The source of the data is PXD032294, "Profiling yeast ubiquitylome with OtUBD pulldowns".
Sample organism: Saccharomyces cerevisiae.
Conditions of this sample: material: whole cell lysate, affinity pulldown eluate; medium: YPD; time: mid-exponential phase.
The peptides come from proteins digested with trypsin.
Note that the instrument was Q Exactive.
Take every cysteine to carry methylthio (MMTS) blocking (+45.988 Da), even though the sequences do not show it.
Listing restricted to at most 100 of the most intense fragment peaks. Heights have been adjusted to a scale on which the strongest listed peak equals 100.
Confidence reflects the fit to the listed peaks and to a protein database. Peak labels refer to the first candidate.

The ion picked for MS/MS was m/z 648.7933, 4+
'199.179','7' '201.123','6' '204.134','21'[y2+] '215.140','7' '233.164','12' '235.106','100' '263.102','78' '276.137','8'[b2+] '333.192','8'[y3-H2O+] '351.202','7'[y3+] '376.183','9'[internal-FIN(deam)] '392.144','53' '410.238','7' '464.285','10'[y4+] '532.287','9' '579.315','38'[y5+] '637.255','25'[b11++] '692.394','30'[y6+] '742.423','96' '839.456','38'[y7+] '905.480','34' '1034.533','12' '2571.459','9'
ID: M(ox)KQEQSHEGDSYSTEFIN(deam)LFGK (0.90)
PTMs: oxidation on M1 and deamidation on N18; Explained intensity: 31%; Cleavages seen: 8 of 21; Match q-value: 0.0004; Source protein: Transcriptional activator of sulfur metabolism MET4 (MET4, P32389); Neutral mass: 2591.144 Da; Order not shown by the fragments: M1-K2, Q3-S11, Y12-E15, G21-K22